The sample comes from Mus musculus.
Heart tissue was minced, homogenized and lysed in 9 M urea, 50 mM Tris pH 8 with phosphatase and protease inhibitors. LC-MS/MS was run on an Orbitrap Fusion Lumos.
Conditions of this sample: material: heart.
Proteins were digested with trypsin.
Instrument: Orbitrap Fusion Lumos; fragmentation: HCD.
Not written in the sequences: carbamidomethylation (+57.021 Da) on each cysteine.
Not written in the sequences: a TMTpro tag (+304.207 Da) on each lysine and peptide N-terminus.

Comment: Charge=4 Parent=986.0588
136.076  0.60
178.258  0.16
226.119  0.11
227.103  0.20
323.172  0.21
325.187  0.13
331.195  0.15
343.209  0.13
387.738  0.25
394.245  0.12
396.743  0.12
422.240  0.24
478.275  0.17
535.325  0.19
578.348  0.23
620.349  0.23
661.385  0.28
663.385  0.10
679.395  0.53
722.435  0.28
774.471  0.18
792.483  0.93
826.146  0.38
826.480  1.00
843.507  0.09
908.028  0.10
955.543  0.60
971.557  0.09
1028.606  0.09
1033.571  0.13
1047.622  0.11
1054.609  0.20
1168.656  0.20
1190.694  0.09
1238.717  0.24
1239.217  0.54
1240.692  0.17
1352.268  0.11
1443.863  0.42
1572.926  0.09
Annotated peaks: y3 +PAR = 343.209; y7 = 1047.622; y11 = 1443.863; y11++ = 722.435; y15++ = 971.557; y20++ = 1238.717; y20+++ = 826.146; b3 +SSV = 578.348; b4 +T = 679.395; b5 +L = 792.483; b6 +Y = 955.543; b7 +V = 1054.609; b8 +N = 1168.656; b4-H2O = 661.385; b5-H2O = 774.471; int(PQ) = 226.119; int(PE) = 227.103; int(PPQ) = 323.172; int(PQV) = 325.187; int(PPQV) = 422.240; int(PPQVL) = 535.325; int(PPQVLQ) = 663.385; immonium Y = 136.076; y20+++ M+1 = 826.480; y20++ M+1 = 1239.217
Potential peptides:
#1 SSVTLYVNAPEPPQVLQELQPVTVQSGKPAR (confidence 0.90)
Molecular formula: C164[13C]14H292N42[15N]4O53
Theoretical neutral mass: 3940.1919 Da
Precursor mass error: +3.6 ppm
Explained intensity: 80%
Backbone bonds with an ion: 11 of 30
Taxon: Mus musculus
Residues the ladder does not order: S1-V3, A9-E11, P12-L16, Q17-Q20, P21-V24, Q25-K28, P29-R31